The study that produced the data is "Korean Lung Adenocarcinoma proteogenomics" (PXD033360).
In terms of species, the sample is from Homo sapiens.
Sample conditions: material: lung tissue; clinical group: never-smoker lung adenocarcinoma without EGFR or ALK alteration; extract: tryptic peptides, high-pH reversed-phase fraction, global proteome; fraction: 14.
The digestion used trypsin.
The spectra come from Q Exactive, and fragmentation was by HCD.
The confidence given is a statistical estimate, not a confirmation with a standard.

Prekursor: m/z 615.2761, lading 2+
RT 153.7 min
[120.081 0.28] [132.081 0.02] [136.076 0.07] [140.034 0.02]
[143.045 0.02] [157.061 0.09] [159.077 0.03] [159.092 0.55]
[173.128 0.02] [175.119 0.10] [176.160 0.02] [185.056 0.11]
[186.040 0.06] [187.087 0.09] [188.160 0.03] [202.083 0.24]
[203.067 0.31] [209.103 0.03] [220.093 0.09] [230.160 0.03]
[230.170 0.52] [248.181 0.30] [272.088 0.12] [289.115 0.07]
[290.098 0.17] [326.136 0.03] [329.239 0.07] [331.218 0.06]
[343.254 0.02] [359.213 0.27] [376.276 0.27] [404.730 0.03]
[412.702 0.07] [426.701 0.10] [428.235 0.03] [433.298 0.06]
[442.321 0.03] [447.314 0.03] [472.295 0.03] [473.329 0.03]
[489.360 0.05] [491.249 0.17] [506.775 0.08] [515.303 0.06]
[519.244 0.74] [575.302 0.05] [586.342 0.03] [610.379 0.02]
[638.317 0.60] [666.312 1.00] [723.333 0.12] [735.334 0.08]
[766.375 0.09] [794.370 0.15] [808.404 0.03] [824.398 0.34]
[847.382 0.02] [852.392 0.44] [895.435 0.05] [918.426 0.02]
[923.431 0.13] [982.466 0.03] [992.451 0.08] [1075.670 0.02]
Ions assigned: b3 666.31 | b2 519.24 | a3 638.32 | W immonium 159.09 | tag ion 230.17 | b4 852.39 | a4 824.40 | y2-NH3 203.07 | F immonium 120.08 | b1 359.21 | y2-H2O 202.08 | y3-NH3 290.10 | a2 491.25 | b5 923.43 | y2 220.09 | b6-H2O 992.45 | y3-H2O 289.12 | a1 331.22 | a5 895.44 | int. AS 159.08
Candidate: [+229.1629]-EC[+57.0215]FWASNS (confidence 0.98)
PTMs: a TMT 6/10/11-plex tag on the N-terminus and carbamidomethylation on C2; Monoisotopic mass: 1228.5386 Da; Mass error: -0.7 ppm; Bond coverage: 6 of 7; Source protein: Molybdopterin synthase catalytic subunit (MOCS2, O96007); Residues: 181-188; Neutral mass: 1228.538 Da; Order not shown by the fragments: N7-S8